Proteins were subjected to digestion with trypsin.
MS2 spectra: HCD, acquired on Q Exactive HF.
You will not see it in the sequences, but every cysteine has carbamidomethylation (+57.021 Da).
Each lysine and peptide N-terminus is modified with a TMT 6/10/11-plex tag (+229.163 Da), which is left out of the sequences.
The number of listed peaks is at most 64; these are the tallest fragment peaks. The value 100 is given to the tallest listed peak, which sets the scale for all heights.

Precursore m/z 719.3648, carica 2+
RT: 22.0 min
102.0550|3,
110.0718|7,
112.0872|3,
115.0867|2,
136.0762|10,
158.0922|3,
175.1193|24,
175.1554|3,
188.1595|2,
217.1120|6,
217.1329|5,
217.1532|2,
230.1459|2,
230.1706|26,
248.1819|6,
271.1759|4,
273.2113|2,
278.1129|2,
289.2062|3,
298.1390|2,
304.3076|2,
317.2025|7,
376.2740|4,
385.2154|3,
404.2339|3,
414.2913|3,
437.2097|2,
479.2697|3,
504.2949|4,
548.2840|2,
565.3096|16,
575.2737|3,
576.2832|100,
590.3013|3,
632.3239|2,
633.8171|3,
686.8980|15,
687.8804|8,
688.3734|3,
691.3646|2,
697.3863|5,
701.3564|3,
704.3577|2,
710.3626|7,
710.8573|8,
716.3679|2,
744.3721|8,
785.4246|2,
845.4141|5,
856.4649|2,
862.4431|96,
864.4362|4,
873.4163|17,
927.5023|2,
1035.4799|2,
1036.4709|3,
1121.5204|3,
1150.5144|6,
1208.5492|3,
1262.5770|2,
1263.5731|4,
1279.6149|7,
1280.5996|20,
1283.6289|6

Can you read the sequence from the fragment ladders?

At charge 2+, a precursor m/z of 719.3648 gives a neutral mass of 1436.715 Da.

y series (read from the C-terminus; start 19.018, water plus a proton):
y1 175.1193: +156.1015 = R
y? 565.3096: +390.1903 = an unassigned stretch
y? 862.4431: +297.1335 = an unassigned stretch
y? 1121.5204: +259.0773 = an unassigned stretch
Interval from the last y ion to the full peptide (MH+): 316.20 = S with the terminal +229.16

Reading the b ions from the N-terminus, with a proton (1.007) as the start:
b1 317.2025: +316.1952 = S with the terminal +229.16
b2 404.2339: +87.0314 = S
b4 576.2832: +172.0493 = possibly D + G
b6 744.3721: +168.0889 = possibly A + P
b7 873.4163: +129.0442 = E
b8 1036.4709: +163.0546 = Y
b9 1150.5144: +114.0435 = N
Last b ion to whole peptide (MH+, less water): 269.20 = possibly L/I + R

Given the precursor mass, the b ion at 1150.5144 and the y ion at 175.1193 break bonds that are 113.10 apart: L/I

Together the steps give SS[172.0493 Da][168.0889 Da]EYNLR, with each open stretch written as its mass. Mass does not tell L from I, so L stands for either.

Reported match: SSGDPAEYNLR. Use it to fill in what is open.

GD weighs 172.048, for the gap of 172.0493.
PA weighs 168.090, for the gap of 168.0889.
Peptide mass: 1436.710 Da (calculated).

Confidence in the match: firm, 99%
Ions assigned:
175.1193  y1+
565.3096  y4+
862.4431  y7+
1121.5204  y10+
317.2025  b1+
404.2339  b2+
576.2832  b4+
744.3721  b6+
873.4163  b7+
1036.4709  b8+
1150.5144  b9+
158.0922  y1-NH3+
271.1759  y2-NH3+
385.2154  y3-NH3+
548.2840  y4-NH3+
845.4141  y7-NH3+
289.2062  a1+
710.3626  prec-H2O++
278.1129  internal-YN
298.1390  internal-PAE
102.0550  imm E
112.0872  imm R-NH3
136.0762  imm Y
230.1706  intact tag